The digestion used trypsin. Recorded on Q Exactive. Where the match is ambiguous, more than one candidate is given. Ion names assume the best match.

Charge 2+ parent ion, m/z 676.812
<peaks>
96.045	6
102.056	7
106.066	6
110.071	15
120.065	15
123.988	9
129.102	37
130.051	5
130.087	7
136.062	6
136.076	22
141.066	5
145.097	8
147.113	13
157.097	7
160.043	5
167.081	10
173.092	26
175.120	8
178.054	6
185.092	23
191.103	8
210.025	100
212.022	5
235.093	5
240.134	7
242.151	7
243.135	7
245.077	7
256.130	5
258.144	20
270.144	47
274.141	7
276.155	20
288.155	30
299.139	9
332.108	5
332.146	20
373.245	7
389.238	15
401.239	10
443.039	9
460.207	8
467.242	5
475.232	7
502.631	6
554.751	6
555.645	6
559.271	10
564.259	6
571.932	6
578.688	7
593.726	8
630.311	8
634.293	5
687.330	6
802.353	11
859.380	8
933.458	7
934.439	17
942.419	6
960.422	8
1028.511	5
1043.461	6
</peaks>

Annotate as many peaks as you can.
120.065 -> y1 +T, 191.103 -> y2 +A, 460.207 -> b4, 559.271 -> b5 +V, 630.311 -> b6 +A, 687.330 -> b7 +G, 802.353 -> b8 +D, 859.380 -> b9 +G, 960.422 -> b10 +T, 102.056 -> y1-H2O, 173.092 -> y2-H2O, 274.141 -> y3-H2O, 942.419 -> b10-H2O, 1043.461 -> b11-H2O

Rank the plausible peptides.
  KTDDVAGDGTTTAT (prob. 99%)